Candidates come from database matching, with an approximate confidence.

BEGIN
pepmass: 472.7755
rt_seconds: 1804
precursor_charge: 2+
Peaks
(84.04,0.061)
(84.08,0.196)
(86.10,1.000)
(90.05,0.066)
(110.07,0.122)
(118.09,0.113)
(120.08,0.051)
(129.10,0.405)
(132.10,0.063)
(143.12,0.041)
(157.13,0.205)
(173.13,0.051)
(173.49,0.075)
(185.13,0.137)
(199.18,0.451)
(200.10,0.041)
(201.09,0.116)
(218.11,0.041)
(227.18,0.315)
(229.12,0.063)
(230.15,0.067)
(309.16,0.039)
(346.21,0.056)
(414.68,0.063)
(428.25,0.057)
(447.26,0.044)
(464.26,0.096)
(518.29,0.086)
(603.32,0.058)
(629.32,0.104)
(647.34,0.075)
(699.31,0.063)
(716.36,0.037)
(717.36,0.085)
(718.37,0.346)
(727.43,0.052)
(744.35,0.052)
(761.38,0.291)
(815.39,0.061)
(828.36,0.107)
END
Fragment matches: 90.05 (y1), 218.11 (y2), 346.21 (y3), 447.26 (y4), 518.29 (y5), 647.34 (y6), 718.37 (y7), 227.18 (b2), 727.43 (b7), 428.25 (b8 2+), 200.10 (y2-H2O), 201.09 (y2-NH3), 629.32 (y6-H2O), 199.18 (a2), 464.26 (precursor-NH3 2+), 157.13 (int(LA-CO)), 185.13 (int(LA)), 230.15 (int(TK)), 84.04 (imm. E-H2O), 84.08 (imm. K-NH3), 86.10 (imm. L/I)
Candidates, best first:
* LLAEATKQA - 0.99
Molecular formula: C41H73N11O14 | Calculated mass: 943.5338 Da | Mass error: +2.8 ppm | Explained intensity: 66% | Bonds covered: 7 of 8 | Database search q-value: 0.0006 | Protein: Histone-lysine N-methyltransferase NSD3 (NSD3, Q9BZ95) | Protein positions: 339-347 | Precursor neutral mass: 943.536 Da

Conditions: The analysed material came from Homo sapiens. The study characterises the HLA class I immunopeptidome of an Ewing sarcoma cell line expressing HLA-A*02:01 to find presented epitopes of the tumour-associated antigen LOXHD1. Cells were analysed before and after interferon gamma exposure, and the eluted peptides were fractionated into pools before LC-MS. Experimental condition: run type: fraction series; strain: SK-N-MC expressing HLA-A*02:01; material: cells; health: Ewing sarcoma; treatment: interferon gamma; dose: 100 IU/mL; time: 24 h; extract: HLA class I peptides (bb7.2 immunoprecipitation); fraction: 1. Was there a digestion step? No, the peptides were measured without protease treatment. These are HCD spectra acquired on Orbitrap Fusion.